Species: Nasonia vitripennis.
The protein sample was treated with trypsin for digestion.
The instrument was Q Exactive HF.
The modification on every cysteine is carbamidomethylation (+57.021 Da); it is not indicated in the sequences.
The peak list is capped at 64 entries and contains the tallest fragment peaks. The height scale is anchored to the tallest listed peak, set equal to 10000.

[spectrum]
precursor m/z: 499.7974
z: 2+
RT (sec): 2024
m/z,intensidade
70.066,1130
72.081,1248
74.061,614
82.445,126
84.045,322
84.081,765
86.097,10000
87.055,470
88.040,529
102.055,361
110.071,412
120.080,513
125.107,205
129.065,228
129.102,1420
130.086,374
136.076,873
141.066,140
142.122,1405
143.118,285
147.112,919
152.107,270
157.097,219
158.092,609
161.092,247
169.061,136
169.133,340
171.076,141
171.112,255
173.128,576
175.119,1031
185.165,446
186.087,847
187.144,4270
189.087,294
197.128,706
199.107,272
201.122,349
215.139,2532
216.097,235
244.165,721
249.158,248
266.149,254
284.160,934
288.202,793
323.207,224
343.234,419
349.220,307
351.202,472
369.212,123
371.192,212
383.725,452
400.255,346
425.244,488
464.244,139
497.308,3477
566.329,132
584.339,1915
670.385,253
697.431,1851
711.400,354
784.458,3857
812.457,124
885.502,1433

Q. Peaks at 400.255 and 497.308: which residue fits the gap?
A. The spacing of 97.053 matches proline (P), whose residue mass is 97.053.

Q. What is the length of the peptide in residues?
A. It has 10 residues.

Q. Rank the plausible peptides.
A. ITSLSPGPVK
Confidence in the match: high, 99%

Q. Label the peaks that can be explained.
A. 70.066 immonium P, 72.081 immonium V, 74.061 immonium T, 84.081 immonium K-NH3, 86.097 immonium L/I, 129.102 y1-H2O, 130.086 y1-NH3, 147.112 y1, 161.092 int(TS-CO), 171.076 int(TS-H2O), 173.128 int(SL-CO), 187.144 a2, 189.087 int(TS), 197.128 b2-H2O, 201.122 int(SL), 215.139 b2, 249.158 y5 2+, 284.160 b3-H2O, 343.234 y3, 351.202 int(PGPV), 383.725 y8-H2O 2+, 400.255 y4, 497.308 y5, 566.329 y6-H2O, 584.339 y6, 784.458 y8, 885.502 y9

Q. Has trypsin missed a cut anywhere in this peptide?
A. None were missed.

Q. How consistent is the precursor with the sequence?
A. Theoretical m/z 499.7977; mass error -0.5 ppm.

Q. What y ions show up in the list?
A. y1, y3, y4, y5, y6, y8 and y9.